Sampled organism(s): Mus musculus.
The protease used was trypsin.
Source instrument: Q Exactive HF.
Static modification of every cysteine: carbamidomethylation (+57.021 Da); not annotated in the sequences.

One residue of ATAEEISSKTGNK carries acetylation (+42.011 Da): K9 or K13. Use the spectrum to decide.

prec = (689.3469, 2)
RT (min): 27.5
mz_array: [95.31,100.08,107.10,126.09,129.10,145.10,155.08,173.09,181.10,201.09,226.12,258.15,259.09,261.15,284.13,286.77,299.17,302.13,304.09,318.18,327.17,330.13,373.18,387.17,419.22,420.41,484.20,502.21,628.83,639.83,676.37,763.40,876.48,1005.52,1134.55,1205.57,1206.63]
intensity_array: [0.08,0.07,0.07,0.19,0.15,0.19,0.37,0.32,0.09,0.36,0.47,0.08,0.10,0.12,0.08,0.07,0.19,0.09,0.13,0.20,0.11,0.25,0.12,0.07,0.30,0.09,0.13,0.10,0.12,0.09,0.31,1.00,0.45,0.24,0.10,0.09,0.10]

Compatible with y2 at 261.15, y3 at 318.18 and y4 at 419.22: K9. Not compatible: K13. The position is K9, as in ATAEEISSK(ac)TGNK.

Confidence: 99%
Marked peaks: [(126.09, "immonium K(ac)-NH3"), (129.10, "y1-H2O"), (145.10, "a2"), (155.08, "b2-H2O"), (173.09, "b2"), (201.09, "int. AE"), (226.12, "b3-H2O"), (258.15, "int. SK(ac)"), (259.09, "int. EE"), (261.15, "y2"), (284.13, "int. TAE-H2O"), (302.13, "int. TAE"), (318.18, "y3"), (330.13, "int. AEE"), (373.18, "b4"), (419.22, "y4"), (484.20, "b5-H2O"), (502.21, "b5"), (676.37, "y6"), (763.40, "y7"), (876.48, "y8"), (1005.52, "y9"), (1134.55, "y10")]